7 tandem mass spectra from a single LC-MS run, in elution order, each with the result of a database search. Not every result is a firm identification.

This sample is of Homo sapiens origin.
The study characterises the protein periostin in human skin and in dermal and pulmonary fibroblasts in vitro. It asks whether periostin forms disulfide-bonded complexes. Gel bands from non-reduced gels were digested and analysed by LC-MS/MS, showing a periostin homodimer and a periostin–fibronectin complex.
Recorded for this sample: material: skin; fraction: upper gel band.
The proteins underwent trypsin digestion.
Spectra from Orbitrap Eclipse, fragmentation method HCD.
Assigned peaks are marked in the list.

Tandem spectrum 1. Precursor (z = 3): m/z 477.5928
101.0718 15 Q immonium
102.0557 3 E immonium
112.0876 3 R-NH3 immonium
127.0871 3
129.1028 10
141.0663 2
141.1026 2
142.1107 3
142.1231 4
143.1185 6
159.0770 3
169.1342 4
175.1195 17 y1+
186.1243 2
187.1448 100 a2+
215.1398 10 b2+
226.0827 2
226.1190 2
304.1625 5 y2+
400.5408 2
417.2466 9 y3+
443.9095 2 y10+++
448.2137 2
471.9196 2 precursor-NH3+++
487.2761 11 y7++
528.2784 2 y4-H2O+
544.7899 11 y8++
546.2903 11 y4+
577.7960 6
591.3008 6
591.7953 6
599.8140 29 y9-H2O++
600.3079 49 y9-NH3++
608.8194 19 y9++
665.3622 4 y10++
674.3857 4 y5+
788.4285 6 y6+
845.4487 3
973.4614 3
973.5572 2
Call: TIQDK(cam)NKEIER
Certainty: favoured, 75%
Not ruled out: something unlisted, outside chance, 25%

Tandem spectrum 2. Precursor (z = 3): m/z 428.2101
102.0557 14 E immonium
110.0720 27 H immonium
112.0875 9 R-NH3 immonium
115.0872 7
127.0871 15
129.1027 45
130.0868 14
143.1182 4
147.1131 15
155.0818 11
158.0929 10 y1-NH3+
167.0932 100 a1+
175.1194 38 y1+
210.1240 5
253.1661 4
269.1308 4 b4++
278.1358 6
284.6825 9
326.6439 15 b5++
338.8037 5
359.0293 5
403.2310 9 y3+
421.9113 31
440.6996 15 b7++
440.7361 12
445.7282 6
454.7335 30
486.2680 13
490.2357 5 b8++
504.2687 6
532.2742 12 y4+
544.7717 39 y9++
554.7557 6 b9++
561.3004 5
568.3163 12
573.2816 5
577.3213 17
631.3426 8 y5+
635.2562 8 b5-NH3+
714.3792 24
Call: H(cam)GERDVEVER
Certainty: outside chance, 35%
Not ruled out: (cam)-HGERDVEVER, outside chance, 30%; HGE(cam)RDVEVER, outside chance, 5%; something unlisted, outside chance, 30%

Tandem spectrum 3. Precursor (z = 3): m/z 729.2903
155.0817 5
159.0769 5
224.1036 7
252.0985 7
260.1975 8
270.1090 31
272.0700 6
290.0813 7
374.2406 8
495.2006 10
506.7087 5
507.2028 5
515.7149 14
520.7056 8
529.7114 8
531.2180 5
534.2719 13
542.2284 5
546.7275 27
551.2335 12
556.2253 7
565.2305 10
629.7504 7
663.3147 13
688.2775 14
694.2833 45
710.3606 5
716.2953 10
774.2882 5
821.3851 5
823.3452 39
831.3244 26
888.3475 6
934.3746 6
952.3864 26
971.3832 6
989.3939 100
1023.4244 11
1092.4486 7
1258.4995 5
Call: unknown

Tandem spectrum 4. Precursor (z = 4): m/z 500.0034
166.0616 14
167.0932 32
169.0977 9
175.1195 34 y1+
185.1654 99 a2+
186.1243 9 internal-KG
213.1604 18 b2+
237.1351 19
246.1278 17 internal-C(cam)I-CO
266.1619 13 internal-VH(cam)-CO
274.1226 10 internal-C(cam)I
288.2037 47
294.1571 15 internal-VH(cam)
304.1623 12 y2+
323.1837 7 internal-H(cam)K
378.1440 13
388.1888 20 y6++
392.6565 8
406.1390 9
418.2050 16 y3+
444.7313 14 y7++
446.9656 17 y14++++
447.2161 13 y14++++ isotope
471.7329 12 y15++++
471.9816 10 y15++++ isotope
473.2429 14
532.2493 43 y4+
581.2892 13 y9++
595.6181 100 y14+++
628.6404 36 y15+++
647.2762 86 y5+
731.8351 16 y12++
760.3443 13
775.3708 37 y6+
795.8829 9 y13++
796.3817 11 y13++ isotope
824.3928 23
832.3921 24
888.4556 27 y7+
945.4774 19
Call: IVH(cam)KGDEC(cam)ILKDNNER
Certainty: outside chance, 30%
Not ruled out: IVHK(cam)GDEC(cam)ILKDNNER, outside chance, 15%; IVHKGDE(cam)C(cam)ILKDNNER, outside chance, 15%; IVHKGD(cam)EC(cam)ILKDNNER, outside chance, 10%; something unlisted, outside chance, 30%

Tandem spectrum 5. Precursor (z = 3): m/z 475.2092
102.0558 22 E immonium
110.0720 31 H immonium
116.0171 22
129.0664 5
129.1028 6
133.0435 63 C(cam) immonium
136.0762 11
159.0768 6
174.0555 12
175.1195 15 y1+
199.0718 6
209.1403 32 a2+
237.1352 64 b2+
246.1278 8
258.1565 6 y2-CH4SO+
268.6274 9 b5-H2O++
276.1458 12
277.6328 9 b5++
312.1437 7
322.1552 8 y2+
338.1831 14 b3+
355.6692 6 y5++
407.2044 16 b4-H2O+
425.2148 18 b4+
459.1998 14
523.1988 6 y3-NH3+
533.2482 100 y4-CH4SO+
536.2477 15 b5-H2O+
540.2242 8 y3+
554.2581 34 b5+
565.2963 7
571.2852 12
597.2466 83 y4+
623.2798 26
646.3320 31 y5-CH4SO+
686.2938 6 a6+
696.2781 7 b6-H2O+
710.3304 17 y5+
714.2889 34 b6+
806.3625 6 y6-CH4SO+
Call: HVTSEC(cam)LGW(diox)M(ox)R
Certainty: probable, 90%

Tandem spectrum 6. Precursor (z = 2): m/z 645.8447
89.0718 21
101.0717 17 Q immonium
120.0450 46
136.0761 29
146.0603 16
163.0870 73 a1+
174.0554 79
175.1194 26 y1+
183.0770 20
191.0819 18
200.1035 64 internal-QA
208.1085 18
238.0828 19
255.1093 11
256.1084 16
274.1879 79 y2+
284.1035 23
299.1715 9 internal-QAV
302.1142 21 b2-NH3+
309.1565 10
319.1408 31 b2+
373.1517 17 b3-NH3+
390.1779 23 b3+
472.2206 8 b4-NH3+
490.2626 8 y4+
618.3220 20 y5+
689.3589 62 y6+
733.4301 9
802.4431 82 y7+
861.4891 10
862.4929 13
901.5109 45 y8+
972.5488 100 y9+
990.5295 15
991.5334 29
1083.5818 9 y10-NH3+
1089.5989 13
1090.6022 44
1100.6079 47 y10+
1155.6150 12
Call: W(kyn)QAVLAQTDVR
Certainty: probable, 90%

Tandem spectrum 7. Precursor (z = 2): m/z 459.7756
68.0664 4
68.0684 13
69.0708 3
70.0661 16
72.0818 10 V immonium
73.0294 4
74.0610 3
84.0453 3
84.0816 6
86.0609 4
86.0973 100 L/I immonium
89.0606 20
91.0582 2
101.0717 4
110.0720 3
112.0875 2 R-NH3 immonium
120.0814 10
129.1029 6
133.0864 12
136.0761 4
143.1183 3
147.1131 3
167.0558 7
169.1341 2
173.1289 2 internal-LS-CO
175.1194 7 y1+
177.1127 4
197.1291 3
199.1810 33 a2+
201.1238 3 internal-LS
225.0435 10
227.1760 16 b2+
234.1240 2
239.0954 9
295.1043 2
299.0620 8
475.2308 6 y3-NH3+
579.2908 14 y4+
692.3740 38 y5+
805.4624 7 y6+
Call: ILLSW(diox)VR
Certainty: probable, 85%
Not ruled out: something unlisted, outside chance, 15%